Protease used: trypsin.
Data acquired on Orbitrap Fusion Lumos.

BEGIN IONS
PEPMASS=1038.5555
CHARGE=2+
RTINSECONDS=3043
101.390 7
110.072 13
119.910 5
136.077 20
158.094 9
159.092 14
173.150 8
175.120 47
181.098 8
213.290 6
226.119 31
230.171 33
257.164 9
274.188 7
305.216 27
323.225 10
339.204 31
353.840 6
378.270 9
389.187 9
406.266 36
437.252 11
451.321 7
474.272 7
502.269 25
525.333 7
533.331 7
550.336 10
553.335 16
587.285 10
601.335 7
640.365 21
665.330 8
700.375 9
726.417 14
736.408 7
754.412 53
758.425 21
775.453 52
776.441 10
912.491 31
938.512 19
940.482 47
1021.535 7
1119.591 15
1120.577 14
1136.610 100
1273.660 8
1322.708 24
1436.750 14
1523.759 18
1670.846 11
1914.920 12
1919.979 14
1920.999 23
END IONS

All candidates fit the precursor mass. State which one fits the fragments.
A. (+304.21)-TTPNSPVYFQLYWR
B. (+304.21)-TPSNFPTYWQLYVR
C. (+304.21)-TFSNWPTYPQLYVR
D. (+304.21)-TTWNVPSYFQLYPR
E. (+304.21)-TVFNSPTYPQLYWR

Candidate C. b and y ion matches: 3 for A, 6 for B, 16 for C, 3 for D and 3 for E.

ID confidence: 99%
Ion assignments: y1 at 175.12; y2 at 274.19; y3 at 437.25; y4 at 550.34; y6 at 775.45; y7 at 938.51; y9 at 1136.61; y10 at 1322.71; y11 at 1436.75; y12 at 1523.76; y13 at 1670.85; b1 at 406.27; b2 at 553.34; b3 at 640.37; b4 at 754.41; b5 at 940.48; y1-NH3 at 158.09; y2-NH3 at 257.16; y6-NH3 at 758.43; y8-H2O at 1021.54; y9-NH3 at 1119.59; b4-H2O at 736.41; b7-H2O at 1120.58; a1 at 378.27; a2 at 525.33; a4 at 726.42; a5 at 912.49; internal-PQ at 226.12; internal-PQL at 339.20; internal-YPQL at 502.27; internal-PTYPQ at 587.29; internal-PQLYV at 601.34; Y immonium at 136.08; W immonium at 159.09; tag ion at 305.22